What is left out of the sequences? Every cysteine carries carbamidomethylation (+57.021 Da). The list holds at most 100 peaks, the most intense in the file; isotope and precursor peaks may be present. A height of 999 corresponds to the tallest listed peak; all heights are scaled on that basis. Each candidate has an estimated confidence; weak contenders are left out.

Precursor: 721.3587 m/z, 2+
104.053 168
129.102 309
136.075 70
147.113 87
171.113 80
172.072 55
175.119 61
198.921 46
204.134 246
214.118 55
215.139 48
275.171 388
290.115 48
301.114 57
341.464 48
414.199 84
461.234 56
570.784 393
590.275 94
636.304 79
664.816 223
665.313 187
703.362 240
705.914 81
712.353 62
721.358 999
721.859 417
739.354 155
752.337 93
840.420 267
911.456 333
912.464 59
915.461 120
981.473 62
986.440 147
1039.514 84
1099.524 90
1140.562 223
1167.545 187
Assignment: IGMTQAHLEADAGK, almost certain, 99%
PTMs: none
Molecular formula: C60H100N18O21S
Monoisotopic mass: 1440.7031 Da
Mass error: -0.2 ppm
Explained intensity: 84%
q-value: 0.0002
Measured neutral mass: 1440.703 Da
Order not shown by the fragments: A10-D11
Ions assigned: imm. M at 104.053; y1-H2O at 129.102; y1 at 147.113; b2 at 171.113; y2 at 204.134; y3 at 275.171; int. GMT at 290.115; y5 at 461.234; y11++ at 570.784; y6 at 590.275; y12++ at 636.304; y13++ at 664.816; y13++ isotope at 665.313; y7 at 703.362; prec-H2O++ at 712.353; prec++ at 721.358; prec++ isotope at 721.859; b7 at 739.354; y8 at 840.420; y9 at 911.456; y9 isotope at 912.464; b9 at 981.473; y10 at 1039.514; y11 at 1140.562; b11 at 1167.545

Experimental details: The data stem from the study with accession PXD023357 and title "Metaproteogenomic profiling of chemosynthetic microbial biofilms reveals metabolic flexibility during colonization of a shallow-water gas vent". Conditions of this sample: organism: microbial mat metagenome (Epsilon- and Gammaproteobacteria); material: filamentous microbial biofilm; setting: shallow-water marine gas vent, about 3 m depth; extract: total protein, Laemmli buffer and urea, in-gel trypsin digest; method: label-free nanoLC-MS/MS, C18, Q Exactive HF, data-dependent acquisition. Protease for the digest: trypsin.